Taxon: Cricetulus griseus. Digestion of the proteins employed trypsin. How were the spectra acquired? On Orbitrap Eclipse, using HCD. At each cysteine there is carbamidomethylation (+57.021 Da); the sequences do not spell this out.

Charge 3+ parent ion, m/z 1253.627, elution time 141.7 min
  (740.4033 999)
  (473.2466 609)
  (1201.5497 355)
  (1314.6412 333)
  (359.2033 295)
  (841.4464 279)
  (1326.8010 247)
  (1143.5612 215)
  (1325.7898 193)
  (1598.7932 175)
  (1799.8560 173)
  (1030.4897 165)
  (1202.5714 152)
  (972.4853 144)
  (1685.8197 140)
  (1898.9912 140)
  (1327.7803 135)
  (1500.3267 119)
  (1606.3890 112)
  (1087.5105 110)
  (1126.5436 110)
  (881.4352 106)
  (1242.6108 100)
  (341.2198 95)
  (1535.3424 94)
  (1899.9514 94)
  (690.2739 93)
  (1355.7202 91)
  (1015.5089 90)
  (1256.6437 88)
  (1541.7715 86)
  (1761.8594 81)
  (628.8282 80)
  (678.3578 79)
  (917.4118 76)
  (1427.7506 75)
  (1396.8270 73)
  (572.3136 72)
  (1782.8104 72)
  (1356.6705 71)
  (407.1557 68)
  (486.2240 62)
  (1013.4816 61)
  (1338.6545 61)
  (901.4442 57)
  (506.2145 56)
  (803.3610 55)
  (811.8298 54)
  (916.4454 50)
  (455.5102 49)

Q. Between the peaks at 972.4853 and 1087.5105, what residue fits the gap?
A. The observed gap, 115.0252, agrees with the residue mass of aspartate (D), 115.0269.

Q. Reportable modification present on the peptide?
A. No, none.

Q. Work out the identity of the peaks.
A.
| m/z | ion |
|---|---|
| 359.2033 | y3 |
| 473.2466 | y4 |
| 572.3136 | y5 |
| 740.4033 | y7 |
| 841.4464 | y8 |
| 972.4853 | y9 |
| 1087.5105 | y10 |
| 1201.5497 | y11 |
| 1314.6412 | y12 |
| 1427.7506 | y13 |
| 1541.7715 | y14 |
| 1685.8197 | y16 |
| 1799.8560 | y17 |
| 1202.5714 | y22(2+) |
| 341.2198 | b3 |
| 901.4442 | b8 |
| 1030.4897 | b9 |
| 1143.5612 | b10 |
| 1256.6437 | b11 |
| 1355.7202 | b12 |
| 1598.7932 | b14 |
| 1761.8594 | b15 |
| 1782.8104 | y17-NH3 |
| 1356.6705 | y25-NH3(2+) |
| 1126.5436 | b10-NH3 |
| 407.1557 | int DQY |
| 690.2739 | int PDNSFE |

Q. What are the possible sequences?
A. ILNPDNSFEILVDQYVVNSGNLLNDMTPAVNPSR, probability 99%

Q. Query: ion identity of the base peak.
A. For m/z 740.4033, the assignment is y7: the last 7 residues (PAVNPSR), charge 1+.

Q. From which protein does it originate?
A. Calnexin (H671_7g18220, A0A061I3K8), residues 242 to 275; number of other genes with the same peptide: 1.